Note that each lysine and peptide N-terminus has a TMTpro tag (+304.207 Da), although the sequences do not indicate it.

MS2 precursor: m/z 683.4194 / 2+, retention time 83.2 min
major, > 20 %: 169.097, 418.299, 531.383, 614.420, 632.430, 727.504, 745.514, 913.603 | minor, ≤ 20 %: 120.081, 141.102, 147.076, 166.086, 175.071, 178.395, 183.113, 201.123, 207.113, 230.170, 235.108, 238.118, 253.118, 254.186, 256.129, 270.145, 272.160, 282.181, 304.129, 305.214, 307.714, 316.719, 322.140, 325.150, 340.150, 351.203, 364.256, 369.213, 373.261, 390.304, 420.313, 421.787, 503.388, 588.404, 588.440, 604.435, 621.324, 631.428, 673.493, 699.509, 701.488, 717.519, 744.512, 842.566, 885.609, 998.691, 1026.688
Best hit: LITLPAISSF (confidence 99%)
Mods: only the fixed ones
Formula: C59[13C]7H109N11[15N]2O17
Calculated mass: 1364.8240 Da
Mass error: +0.2 ppm
Intensity explained: 86%
Backbone bonds with an ion: 9 of 9
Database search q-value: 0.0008
Protein match: Cell wall mannoprotein PST1 (PST1, Q12355)
Location: 126-135
Assigned peaks:
120.081,immonium F
141.102,internal-PA-CO
147.076,internal-SS-CO
166.086,y1
169.097,internal-PA
175.071,internal-SS
183.113,internal-IS-H2O
201.123,internal-IS
235.108,y2-H2O
253.118,y2
272.160,internal-AIS
282.181,internal-LPA
305.214,intact tag
322.140,y3-H2O
340.150,y3
369.213,internal-PAIS
390.304,a1
418.299,b1
503.388,a2
531.383,b2
604.435,a3
614.420,b3-H2O
621.324,y6
632.430,b3
717.519,a4
727.504,b4-H2O
745.514,b4
842.566,b5
885.609,a6
913.603,b6
998.691,a7
1026.688,b7

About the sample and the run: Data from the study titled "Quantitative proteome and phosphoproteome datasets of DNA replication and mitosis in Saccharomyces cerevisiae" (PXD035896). Sample source (organism): Saccharomyces cerevisiae. The sample: strain: W303; material: cells; genotype: wild type; medium: YEPD (yeast extract, peptone, glucose); method: TMT isobaric labelling. Peptides were produced with trypsin as the protease. The spectra were recorded with HCD fragmentation.